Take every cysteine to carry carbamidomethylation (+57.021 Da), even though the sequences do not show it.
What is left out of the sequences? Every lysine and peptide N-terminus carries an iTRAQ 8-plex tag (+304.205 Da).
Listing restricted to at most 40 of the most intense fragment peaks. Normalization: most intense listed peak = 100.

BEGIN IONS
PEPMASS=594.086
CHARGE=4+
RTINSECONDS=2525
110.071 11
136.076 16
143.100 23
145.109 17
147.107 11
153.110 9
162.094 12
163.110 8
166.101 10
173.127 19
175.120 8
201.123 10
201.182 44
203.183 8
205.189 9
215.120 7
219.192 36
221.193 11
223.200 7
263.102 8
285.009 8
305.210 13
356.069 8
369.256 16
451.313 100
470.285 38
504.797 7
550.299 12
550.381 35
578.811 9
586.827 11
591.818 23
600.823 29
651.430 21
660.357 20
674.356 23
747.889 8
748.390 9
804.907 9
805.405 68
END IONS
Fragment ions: 451.313: y1 +K, 550.381: y2 +V, 651.430: y3 +T, 369.256: b1^2 +K, 470.285: b3^2 +SD, 550.299: b4^2 +C, 600.823: b5^2 +T, 674.356: b6^2 +F, 747.889: b7^2 +F, 805.405: b8^2 +D, 504.797: y6-H2O^2, 591.818: b5-H2O^2, 173.127: int. TV-CO, 201.123: int. TV, 263.102: int. FD, 305.210: tag ion, 748.390: b7^2+i
Possible sequences: {"KSDCTFFDLTVK": "confident"}
PTMs: only the fixed ones
Formula: C86[13C]21H173N24[15N]3O30S
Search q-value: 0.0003
Precursor neutral mass: 2372.315 Da

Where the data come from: The digest was prepared with trypsin. Data acquired on Q Exactive.